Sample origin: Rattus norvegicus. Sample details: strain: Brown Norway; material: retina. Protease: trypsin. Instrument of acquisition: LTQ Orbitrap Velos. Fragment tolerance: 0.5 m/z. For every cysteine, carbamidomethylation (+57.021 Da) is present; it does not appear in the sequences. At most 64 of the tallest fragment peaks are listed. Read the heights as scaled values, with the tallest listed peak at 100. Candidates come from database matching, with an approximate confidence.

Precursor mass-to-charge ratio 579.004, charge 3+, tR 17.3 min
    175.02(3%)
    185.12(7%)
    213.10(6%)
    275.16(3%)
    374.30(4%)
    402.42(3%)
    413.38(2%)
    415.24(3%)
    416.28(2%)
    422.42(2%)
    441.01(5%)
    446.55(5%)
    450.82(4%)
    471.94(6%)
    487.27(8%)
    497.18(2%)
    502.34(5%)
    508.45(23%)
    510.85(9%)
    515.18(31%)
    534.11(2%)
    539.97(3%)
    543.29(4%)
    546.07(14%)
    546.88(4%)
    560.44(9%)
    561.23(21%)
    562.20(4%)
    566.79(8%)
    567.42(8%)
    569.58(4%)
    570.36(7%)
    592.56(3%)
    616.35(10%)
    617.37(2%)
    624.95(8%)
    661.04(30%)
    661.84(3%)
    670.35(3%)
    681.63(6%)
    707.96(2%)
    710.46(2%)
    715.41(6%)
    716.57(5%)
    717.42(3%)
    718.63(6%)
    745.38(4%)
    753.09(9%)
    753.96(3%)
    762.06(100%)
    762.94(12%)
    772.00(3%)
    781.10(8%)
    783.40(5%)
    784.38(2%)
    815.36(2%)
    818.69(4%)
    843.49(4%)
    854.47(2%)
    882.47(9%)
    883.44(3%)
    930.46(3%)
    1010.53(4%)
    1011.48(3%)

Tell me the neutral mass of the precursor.
Taking the proton mass 1.00728 off the m/z and then multiplying by 3 gives 1733.990 Da.

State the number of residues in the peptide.
A total of 15 residues.

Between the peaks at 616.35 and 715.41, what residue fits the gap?
The observed gap, 99.06, agrees with the residue mass of valine (V), 99.07.

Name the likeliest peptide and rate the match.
{"VLSDHRLAQVELAKR": "99%"}

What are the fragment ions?
y13++ 762.06, b14-H2O+++ 515.18, y11++ 661.04, y13+++ 508.45, y14+++ 546.07, y5 616.35, b9++ 510.85, b10++ 560.44, y13-H2O++ 753.09, b11++ 624.95, b14++ 781.10, y4 487.27, a2 185.12, b2 213.10, y6 715.41, y7 843.49, y3 374.30, y1 175.02, y10++ 592.56, b4 415.24, y5 iso1 617.37, y7++ 422.42

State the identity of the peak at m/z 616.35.
Peak m/z 616.35 -> y5: the last 5 residues (ELAKR), charge 1+.

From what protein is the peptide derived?
Galectin (Grifin, A0ABK0LYI8), residues 185 to 199.